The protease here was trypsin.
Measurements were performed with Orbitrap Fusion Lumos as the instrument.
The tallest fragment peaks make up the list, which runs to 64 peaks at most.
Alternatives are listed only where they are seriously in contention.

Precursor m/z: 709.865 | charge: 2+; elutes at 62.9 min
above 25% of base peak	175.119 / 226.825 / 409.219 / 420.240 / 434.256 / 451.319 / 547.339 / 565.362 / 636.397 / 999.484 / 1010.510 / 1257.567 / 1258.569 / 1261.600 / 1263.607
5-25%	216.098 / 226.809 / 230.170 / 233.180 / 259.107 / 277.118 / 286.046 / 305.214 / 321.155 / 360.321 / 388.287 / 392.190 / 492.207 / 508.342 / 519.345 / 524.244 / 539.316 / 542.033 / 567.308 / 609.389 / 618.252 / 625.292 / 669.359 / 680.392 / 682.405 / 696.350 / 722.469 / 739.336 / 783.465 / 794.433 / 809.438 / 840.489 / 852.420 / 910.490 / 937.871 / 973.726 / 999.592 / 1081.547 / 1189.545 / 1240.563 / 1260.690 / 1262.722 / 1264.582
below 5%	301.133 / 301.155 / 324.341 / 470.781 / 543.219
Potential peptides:
* [TMTpro]-DFLNTN[Deamidated]AYR: near certain, 99%
PTMs: a TMTpro tag on the N-terminus and deamidation on N6 | Chemical formula: C57[13C]7H96N14[15N]2O20 | Calculated mass: 1417.7162 Da | Intensity explained: 34% | Cleavages seen: 8 of 8 | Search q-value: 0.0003 | Source protein: Alginate export domain-containing protein (Bd3348, Q6MI29) | Position in protein: 352-360 | Neutral mass: 1417.715 Da
Fragment annotation: 409.219 -> y3, 999.484 -> y8, 420.240 -> b1, 175.119 -> y1, 1010.510 -> b6, 680.392 -> b3, 567.308 -> b2, 305.214 -> cleaved tag, 1081.547 -> b7, 321.155 -> y2-NH3, 794.433 -> b4, 524.244 -> y4, 392.190 -> y3-NH3, 852.420 -> y7, 539.316 -> a2, 739.336 -> y6, 625.292 -> y5